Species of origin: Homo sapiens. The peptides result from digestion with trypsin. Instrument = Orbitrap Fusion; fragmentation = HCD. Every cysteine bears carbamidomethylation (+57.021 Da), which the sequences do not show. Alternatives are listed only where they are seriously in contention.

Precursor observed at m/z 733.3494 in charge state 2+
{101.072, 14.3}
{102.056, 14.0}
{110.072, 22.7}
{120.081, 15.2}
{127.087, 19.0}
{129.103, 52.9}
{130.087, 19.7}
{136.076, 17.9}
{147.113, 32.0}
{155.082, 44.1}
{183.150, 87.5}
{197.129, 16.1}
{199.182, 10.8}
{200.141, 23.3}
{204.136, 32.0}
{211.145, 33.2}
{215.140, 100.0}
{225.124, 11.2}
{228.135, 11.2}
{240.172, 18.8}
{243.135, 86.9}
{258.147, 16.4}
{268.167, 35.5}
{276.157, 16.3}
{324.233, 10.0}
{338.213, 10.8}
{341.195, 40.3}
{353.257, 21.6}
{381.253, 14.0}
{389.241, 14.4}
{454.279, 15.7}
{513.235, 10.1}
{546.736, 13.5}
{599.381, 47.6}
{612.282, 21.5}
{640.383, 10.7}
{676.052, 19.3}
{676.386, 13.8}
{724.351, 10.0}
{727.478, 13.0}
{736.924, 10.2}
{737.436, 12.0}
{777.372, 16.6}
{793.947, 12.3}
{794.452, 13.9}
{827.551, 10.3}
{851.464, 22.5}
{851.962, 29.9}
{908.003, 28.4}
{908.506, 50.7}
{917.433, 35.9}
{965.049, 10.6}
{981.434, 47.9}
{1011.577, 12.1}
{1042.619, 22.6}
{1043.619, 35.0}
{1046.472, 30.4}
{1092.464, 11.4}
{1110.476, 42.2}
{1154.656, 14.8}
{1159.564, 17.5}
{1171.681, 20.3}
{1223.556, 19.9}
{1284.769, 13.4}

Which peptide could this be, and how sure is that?
EIIEGM(ox)CYLHGK, probability 0.99

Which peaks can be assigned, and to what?
* 102.056 = a1
* 110.072 = Imm-H
* 129.103 = y1-H2O
* 130.087 = y1-NH3
* 136.076 = Imm-Y
* 147.113 = y1
* 204.136 = y2
* 215.140 = a2
* 225.124 = b2-H2O
* 243.135 = b2
* 338.213 = b3-H2O
* 341.195 = y3
* 454.279 = y4
* 546.736 = y9-H2O(2+)
* 612.282 = y10(2+)
* 777.372 = y6
* 917.433 = y8-CH4SO
* 981.434 = y8
* 1046.472 = y9-CH4SO
* 1092.464 = y9-H2O
* 1110.476 = y9
* 1159.564 = y10-CH4SO
* 1223.556 = y10

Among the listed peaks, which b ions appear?
b2.

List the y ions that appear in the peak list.
y1, y2, y3, y4, y6, y8, y9 and y10.

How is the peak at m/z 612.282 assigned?
m/z 612.282 is assigned as y10(2+), that is, the last 10 residues (IEGMCYLHGK), charge 2+.

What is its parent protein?
Receptor-interacting serine/threonine-protein kinase 1 (RIPK1, Q13546), residues 121 to 132.